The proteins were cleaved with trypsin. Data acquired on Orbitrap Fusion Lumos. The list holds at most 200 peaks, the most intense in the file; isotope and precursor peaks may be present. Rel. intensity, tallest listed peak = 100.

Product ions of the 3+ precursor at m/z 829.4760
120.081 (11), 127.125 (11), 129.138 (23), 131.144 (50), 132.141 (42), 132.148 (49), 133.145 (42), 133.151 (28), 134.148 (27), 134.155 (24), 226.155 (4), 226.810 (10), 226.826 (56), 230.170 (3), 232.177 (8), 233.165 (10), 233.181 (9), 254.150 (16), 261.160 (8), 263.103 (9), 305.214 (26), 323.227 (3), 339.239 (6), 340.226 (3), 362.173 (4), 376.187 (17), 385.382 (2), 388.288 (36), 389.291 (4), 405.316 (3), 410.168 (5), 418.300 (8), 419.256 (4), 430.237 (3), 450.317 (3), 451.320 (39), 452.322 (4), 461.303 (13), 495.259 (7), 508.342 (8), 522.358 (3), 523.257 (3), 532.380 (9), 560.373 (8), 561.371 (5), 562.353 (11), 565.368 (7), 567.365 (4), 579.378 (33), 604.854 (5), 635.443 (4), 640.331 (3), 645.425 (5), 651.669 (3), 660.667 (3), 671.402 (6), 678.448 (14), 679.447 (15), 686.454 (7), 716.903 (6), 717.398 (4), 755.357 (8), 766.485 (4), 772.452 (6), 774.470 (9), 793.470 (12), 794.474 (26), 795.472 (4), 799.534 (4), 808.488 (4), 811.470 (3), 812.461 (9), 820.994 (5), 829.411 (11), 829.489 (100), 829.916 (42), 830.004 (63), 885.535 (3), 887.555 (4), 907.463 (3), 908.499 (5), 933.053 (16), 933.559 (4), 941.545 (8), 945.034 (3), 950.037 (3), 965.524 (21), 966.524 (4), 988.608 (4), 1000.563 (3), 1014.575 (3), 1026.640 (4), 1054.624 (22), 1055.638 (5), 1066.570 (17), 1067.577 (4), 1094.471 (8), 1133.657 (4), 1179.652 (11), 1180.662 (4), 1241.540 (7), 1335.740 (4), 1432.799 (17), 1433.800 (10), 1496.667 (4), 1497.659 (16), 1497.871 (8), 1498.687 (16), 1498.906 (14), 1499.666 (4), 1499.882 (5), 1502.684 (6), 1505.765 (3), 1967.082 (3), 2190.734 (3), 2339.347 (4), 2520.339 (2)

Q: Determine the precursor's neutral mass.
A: The calculation (m/z − 1.00728) × 3 returns 2485.406 Da.

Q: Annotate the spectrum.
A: y1 451.32 | y2 579.38 | y3 678.45 | y4 793.47 | y5 908.50 | y6 965.52 | y7 1066.57 | y8 1179.65 | y10 1335.74 | y11 1432.80 | y11++ 716.90 | y12++ 933.05 | b2 261.16 | b3 376.19 | b4 523.26 | b6 1054.62 | b8++ 604.85 | y2-H2O 561.37 | y2-NH3 562.35 | a2 233.17 | a4 495.26 | PGV internal 254.15 | DFV internal 362.17 | FVK(+304.21) internal 679.45 | VK(+304.21)PG internal 686.45 | DFVK(+304.21) internal 794.47 | imm. F 120.08 | tag ion 305.21 | tag reporter 127.13 | tag reporter 129.14 | tag reporter 131.14 | tag reporter 132.14 | tag reporter 132.15 | tag reporter 133.15 | tag reporter 133.15 | tag reporter 134.15 | tag reporter 134.16 | y1 isotope 452.32 | y11++ isotope 717.40 | DFVK(+304.21) internal isotope 795.47 | y12++ isotope 933.56 | y6 isotope 966.52 | y7 isotope 1067.58 | y8 isotope 1180.66 | y11 isotope 1433.80

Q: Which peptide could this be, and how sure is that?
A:
1. IFDFVK(+304.21)PGVITGDDVQK(+304.21) (0.99)

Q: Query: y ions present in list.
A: y1, y2, y3, y4, y5, y6, y7, y8, y10, y11 and y12.